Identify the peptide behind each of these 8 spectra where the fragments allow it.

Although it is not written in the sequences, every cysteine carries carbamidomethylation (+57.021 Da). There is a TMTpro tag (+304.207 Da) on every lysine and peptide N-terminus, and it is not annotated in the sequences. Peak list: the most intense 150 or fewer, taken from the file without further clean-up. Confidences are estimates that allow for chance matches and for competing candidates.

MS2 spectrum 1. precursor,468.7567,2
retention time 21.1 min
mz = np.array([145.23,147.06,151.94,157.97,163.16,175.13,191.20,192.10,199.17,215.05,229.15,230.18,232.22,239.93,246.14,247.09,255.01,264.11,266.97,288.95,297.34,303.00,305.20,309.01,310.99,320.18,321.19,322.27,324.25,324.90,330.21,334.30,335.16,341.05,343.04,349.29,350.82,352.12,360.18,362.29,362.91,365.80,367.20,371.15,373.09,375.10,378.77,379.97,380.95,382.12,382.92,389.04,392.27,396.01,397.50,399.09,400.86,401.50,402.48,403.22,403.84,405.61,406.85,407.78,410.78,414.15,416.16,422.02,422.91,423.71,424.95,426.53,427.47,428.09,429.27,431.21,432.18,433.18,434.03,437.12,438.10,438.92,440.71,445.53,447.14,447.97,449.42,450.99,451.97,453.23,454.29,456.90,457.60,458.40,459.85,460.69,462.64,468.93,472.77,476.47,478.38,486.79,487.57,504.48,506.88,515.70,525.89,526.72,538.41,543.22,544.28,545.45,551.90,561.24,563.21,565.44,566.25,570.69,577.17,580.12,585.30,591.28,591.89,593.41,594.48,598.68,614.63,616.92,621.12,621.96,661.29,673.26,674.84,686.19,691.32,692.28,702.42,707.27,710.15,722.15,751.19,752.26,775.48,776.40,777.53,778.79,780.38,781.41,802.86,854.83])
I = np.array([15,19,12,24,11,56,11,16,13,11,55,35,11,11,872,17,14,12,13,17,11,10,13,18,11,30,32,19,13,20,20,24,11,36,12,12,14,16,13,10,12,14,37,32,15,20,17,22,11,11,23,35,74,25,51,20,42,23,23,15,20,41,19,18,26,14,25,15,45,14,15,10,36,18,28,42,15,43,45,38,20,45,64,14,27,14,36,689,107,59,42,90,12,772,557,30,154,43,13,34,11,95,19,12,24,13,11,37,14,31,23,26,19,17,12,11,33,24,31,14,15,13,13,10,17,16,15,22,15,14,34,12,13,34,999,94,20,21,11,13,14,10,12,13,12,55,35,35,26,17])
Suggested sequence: not identified

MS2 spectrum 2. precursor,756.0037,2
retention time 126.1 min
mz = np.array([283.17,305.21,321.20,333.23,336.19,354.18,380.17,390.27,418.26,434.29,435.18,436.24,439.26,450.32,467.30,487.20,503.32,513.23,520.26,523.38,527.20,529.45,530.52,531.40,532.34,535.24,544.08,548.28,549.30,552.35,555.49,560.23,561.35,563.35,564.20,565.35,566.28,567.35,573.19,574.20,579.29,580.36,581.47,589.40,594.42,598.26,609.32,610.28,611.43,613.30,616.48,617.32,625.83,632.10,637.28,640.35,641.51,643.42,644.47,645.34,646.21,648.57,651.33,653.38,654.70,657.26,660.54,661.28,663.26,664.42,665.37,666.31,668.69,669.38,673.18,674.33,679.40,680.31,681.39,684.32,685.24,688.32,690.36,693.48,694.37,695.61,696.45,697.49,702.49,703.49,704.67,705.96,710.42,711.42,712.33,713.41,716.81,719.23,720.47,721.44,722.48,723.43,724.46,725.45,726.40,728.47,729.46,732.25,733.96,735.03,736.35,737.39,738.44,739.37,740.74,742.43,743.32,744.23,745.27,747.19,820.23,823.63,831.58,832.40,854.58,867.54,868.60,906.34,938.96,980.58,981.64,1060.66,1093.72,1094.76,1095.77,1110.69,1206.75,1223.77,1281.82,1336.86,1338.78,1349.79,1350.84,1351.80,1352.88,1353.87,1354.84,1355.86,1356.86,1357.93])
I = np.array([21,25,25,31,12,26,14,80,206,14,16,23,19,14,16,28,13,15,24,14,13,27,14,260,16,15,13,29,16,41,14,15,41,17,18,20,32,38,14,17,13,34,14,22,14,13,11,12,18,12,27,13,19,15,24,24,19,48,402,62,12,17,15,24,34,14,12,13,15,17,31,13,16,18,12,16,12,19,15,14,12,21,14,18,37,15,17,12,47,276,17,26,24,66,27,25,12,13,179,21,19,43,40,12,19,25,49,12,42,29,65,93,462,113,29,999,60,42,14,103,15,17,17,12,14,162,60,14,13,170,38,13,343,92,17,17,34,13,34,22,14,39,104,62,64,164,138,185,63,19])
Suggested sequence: LLLIPQGAILR (confidence 0.75); else something else (confidence 0.25)
Ion assignments: a1+ (390.27), b1+ (418.26), y5+ (529.45), b2+ (531.40), b2+ iso1 (532.34), a3+ (616.48), y6-NH3+ (640.35), b3+ (644.47), b3+ iso1 (645.34), a4+ (729.46), y7-NH3+ (737.39), p-H2O++ (747.19), y8+ (867.54), y8+ iso1 (868.60), y9+ (980.58), y9+ iso1 (981.64), y10+ (1093.72), y10+ iso1 (1094.76), b9-NH3+ (1206.75), b10+ (1336.86)

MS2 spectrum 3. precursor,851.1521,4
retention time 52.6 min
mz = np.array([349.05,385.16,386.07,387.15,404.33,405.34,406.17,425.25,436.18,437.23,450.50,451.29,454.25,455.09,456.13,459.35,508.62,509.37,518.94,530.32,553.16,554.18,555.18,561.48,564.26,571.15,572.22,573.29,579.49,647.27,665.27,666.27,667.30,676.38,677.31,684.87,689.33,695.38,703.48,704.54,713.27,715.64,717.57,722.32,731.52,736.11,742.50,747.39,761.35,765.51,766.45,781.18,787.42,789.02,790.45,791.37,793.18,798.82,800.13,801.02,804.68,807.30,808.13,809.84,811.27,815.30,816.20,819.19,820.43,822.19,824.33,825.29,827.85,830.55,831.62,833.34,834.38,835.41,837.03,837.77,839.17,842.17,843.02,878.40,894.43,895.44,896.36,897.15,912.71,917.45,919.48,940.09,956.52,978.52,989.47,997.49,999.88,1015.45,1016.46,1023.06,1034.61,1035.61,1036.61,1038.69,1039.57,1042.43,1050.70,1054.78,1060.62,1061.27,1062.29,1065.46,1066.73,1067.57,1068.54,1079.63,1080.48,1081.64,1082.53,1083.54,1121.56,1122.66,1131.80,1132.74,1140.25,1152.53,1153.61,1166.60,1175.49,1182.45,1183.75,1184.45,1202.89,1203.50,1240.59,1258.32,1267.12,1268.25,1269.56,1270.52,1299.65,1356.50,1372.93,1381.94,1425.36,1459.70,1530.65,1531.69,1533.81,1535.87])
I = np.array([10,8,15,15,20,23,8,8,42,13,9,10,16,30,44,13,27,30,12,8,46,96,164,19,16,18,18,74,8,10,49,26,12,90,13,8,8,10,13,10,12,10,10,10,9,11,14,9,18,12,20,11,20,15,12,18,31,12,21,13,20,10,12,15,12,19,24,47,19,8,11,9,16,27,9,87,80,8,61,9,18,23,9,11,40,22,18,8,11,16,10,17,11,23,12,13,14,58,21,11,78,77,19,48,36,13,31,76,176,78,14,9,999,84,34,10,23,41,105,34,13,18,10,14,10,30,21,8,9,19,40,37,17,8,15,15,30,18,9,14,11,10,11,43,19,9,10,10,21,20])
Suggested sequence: no confident match

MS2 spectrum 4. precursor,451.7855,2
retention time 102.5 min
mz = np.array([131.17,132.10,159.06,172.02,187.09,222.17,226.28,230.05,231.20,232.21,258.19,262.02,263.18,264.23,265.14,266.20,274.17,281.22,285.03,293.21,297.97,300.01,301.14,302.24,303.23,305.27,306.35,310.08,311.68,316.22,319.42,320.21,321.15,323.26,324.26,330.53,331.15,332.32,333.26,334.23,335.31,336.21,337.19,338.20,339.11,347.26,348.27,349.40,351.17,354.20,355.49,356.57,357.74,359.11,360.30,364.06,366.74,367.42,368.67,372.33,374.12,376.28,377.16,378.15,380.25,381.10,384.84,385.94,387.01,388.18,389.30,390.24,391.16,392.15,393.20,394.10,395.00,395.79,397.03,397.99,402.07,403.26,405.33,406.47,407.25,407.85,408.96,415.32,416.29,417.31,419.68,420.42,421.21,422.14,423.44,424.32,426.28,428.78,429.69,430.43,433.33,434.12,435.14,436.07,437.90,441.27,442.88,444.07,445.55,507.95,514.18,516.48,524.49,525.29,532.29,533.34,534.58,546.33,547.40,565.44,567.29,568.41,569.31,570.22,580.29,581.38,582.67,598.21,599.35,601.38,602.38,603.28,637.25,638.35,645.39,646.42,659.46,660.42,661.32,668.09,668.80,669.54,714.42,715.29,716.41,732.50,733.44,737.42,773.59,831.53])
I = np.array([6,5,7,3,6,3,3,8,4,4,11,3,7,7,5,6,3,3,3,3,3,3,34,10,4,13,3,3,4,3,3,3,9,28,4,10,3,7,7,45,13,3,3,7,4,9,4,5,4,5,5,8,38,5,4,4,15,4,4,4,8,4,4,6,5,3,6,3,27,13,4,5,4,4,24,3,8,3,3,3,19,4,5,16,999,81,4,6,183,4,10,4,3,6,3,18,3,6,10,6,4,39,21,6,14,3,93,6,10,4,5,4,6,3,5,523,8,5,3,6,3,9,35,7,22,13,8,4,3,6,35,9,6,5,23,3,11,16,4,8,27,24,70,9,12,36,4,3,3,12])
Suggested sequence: none found

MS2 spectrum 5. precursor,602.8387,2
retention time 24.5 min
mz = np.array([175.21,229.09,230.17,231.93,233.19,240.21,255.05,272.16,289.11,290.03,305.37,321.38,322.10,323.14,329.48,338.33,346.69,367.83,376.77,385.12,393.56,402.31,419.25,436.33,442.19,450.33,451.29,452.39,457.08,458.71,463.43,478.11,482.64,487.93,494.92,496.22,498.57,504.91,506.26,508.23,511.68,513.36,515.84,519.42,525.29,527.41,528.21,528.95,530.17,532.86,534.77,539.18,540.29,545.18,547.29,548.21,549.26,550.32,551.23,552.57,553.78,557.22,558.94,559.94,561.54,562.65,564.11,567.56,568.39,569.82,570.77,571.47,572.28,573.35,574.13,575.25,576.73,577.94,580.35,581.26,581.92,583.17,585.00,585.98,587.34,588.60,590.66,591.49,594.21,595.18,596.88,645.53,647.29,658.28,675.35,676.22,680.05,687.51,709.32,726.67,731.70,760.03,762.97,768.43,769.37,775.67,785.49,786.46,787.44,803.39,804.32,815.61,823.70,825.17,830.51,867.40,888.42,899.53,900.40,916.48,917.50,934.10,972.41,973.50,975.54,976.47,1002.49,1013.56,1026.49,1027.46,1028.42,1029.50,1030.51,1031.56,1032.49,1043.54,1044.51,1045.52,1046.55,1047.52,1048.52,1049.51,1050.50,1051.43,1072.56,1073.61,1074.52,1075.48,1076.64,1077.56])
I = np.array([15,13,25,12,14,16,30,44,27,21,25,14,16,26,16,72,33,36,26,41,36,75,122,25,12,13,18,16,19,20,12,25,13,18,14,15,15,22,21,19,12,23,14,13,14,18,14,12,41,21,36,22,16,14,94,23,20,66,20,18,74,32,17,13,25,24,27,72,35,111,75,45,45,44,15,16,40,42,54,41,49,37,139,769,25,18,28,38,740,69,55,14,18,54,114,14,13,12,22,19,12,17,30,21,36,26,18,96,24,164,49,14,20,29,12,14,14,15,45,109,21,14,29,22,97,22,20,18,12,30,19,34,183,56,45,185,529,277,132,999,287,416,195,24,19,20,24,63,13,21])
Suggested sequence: NQQQLNR (confidence 0.90)
Precursor error: -1.3 ppm
Species: Homo sapiens
Order not fixed by the main ion series: none
Ion assignments: y2-NH3+ (272.16), y2+ (289.11), y3+ (402.31), b1+ (419.25), b2+ (547.29), b2+ iso1 (548.21), p-H2O++ (594.21), b3+ (675.35), b3+ iso1 (676.22), y6-NH3+ (769.37), y6+ (786.46), y6+ iso1 (787.44), b4+ (803.39), b4+ iso1 (804.32), b5+ (916.48), b5+ iso1 (917.50), b6+ (1030.51), b6+ iso1 (1031.56)

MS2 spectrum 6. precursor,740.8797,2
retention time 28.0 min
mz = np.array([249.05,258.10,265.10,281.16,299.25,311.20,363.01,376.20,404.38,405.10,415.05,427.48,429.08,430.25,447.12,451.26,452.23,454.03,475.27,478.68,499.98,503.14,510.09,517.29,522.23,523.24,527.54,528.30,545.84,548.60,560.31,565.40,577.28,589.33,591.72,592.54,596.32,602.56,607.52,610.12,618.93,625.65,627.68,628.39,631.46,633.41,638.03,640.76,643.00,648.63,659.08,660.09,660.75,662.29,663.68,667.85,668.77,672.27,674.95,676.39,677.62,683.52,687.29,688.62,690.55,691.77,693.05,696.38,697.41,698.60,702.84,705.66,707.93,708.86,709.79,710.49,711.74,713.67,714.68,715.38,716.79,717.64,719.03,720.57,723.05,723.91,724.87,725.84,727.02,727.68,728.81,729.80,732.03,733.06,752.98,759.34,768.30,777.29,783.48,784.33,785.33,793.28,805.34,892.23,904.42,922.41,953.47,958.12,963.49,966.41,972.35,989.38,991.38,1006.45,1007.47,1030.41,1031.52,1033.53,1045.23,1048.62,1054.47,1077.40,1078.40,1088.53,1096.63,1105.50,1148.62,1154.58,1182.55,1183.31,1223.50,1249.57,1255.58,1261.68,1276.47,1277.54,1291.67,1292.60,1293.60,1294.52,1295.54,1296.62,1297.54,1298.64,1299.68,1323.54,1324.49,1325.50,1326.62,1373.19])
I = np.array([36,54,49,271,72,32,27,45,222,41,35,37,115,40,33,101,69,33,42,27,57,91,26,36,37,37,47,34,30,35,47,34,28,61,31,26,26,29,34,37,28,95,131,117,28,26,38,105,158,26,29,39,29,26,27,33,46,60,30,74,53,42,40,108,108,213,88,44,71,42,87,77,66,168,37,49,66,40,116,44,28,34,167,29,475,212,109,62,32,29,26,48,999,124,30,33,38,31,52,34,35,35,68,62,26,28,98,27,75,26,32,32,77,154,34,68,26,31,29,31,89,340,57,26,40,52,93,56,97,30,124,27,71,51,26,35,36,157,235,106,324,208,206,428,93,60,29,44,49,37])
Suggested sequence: no confident match

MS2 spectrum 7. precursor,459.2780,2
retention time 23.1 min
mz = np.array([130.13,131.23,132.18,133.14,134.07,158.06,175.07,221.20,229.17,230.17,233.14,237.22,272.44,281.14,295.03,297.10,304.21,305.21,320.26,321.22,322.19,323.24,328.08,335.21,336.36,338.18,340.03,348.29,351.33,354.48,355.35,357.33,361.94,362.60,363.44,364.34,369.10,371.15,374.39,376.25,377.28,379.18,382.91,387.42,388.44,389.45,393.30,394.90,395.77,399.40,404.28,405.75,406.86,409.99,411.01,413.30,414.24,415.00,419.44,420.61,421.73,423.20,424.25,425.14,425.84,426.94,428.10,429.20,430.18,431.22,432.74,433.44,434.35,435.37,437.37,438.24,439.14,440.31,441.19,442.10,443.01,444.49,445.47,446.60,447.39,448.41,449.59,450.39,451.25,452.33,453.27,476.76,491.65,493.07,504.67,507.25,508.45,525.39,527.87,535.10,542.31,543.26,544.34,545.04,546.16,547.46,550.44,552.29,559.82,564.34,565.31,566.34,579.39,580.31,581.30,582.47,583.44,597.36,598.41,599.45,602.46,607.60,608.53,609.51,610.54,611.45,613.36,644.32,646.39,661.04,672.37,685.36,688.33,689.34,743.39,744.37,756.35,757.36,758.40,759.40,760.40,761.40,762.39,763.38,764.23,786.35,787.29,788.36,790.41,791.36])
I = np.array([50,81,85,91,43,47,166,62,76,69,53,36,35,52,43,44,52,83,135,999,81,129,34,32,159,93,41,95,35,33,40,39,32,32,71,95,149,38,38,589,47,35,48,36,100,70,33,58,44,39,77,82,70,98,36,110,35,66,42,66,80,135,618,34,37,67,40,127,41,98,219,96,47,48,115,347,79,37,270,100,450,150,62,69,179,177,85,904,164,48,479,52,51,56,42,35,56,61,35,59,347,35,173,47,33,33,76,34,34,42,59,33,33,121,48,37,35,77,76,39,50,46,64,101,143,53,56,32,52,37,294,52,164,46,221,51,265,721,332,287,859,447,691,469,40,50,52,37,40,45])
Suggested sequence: unknown

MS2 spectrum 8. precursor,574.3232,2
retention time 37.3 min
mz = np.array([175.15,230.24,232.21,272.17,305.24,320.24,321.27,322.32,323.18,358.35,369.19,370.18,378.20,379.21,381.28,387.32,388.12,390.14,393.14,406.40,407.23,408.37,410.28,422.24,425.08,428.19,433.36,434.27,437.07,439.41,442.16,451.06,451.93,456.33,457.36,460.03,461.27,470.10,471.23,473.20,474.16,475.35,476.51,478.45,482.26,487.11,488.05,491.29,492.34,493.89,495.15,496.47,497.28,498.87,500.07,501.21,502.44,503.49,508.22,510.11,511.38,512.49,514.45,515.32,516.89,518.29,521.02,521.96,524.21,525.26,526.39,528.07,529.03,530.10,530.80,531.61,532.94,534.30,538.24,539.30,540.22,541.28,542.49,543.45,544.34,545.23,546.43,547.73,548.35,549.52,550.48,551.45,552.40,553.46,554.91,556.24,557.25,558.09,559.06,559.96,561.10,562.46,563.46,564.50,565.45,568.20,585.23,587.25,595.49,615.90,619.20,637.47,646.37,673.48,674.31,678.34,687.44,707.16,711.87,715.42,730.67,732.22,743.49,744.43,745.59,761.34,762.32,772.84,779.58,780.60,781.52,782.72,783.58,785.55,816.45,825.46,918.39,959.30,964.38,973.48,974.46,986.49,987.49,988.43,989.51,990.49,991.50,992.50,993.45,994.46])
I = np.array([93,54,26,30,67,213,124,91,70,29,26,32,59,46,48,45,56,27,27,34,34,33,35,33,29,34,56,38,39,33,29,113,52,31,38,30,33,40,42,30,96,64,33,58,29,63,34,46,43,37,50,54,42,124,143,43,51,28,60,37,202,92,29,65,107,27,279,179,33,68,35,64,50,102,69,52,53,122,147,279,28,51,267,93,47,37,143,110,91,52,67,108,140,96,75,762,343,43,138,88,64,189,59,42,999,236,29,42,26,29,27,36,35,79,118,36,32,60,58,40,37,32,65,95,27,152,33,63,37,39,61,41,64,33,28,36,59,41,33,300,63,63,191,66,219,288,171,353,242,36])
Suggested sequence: QQLSPDR (confidence 0.45); else something else (confidence 0.55)
Ion assignments: y1+ (175.15), y3+ (387.32), b1+ (433.36), y4+ (474.16), p-H2O++ (565.45), b3+ (674.31), y6+ (715.42), b4-NH3+ (744.43), b4-NH3+ iso1 (745.59), b4+ (761.34), b4+ iso1 (762.32), b6+ (973.48), b6+ iso1 (974.46)

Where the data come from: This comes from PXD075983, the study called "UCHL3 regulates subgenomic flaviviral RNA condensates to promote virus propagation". This sample is of Homo sapiens origin. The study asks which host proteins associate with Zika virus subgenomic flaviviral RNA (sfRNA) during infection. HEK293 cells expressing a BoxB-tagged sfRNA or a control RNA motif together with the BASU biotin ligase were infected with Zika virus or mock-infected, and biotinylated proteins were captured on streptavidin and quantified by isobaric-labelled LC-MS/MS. The peptides come from proteins digested with trypsin. Instrument: Q Exactive HF, CID. Fragment masses are of low resolution, good to about 0.5 m/z.